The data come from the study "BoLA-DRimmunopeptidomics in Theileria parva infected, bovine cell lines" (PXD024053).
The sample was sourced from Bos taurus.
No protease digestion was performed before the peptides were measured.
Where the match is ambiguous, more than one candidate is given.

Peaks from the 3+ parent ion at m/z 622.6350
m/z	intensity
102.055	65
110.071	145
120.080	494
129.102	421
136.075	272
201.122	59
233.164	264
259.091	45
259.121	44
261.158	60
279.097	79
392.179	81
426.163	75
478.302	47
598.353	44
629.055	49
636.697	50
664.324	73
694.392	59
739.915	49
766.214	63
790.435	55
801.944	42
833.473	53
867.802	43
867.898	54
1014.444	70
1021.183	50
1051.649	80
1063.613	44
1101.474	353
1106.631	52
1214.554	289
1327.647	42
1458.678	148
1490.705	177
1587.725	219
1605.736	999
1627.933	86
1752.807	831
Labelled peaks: {"y8": 1014.444, "y9 +S": 1101.474, "y10 +I": 1214.554, "y11 +I": 1327.647, "y11++": 664.324, "y12 +Y": 1490.705, "y13 +D": 1605.736, "y14 +F": 1752.807, "b2 +LF": 261.158, "y2-H2O": 259.091, "y13-H2O": 1587.725, "y14-H2O++": 867.898, "a2": 233.164, "internal-IS": 201.122, "internal-DY": 279.097, "internal-DYI": 392.179, "internal-FDY": 426.163, "E immonium": 102.055, "H immonium": 110.071, "F immonium": 120.080, "Y immonium": 136.075}
Possible peptides:
  LFDYIISHDRLSEEE (prob. 0.99)
Mods: none
Formula: C83H124N20O29
Mass error: -0.6 ppm
Bond coverage: 7 of 14
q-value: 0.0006
Organism: Bos taurus
Measured neutral mass: 1864.883 Da
Order taken from the database: H8-E15